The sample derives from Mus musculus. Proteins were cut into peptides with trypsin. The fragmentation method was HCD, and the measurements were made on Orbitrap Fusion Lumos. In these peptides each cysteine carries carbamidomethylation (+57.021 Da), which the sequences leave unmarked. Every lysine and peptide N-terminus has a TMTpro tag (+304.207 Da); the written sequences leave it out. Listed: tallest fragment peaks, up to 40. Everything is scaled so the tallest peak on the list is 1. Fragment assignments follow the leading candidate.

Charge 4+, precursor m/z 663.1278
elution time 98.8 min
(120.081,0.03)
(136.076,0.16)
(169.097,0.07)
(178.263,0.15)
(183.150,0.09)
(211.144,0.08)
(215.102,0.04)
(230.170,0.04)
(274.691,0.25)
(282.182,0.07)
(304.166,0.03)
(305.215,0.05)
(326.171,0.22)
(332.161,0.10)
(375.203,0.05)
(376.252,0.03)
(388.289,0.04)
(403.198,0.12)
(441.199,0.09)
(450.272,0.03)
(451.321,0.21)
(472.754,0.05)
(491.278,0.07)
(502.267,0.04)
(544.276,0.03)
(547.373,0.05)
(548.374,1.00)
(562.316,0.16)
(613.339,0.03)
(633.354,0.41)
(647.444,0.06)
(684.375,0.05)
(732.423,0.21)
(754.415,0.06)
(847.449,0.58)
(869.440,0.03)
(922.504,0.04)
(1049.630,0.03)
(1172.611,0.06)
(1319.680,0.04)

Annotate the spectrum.
y1 +K = 451.321 | y2 +P = 548.374 | y2^2 = 274.691 | y3 +V = 647.444 | y7 = 1049.630 | b1 +A = 376.252 | b2 +D = 491.278 | b3 +A = 562.316 | b4 +A = 633.354 | b5 +V = 732.423 | b6 +D = 847.449 | b9 +PID = 1172.611 | b10 +F = 1319.680 | AP internal = 169.097 | PI-CO internal = 183.150 | PI internal = 211.144 | VD internal = 215.102 | PLA internal = 282.182 | DPI internal = 326.171 | PAY internal = 332.161 | APAY internal = 403.198 | DPID internal = 441.199 | PLAPA internal = 450.272 | PAYAV internal = 502.267 | PLAPAY internal = 613.339 | imm. F = 120.081 | imm. Y = 136.076 | intact tag = 305.215

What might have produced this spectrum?
#1 ADAAVDPIDFPLAPAYAVPK (prob. 0.99)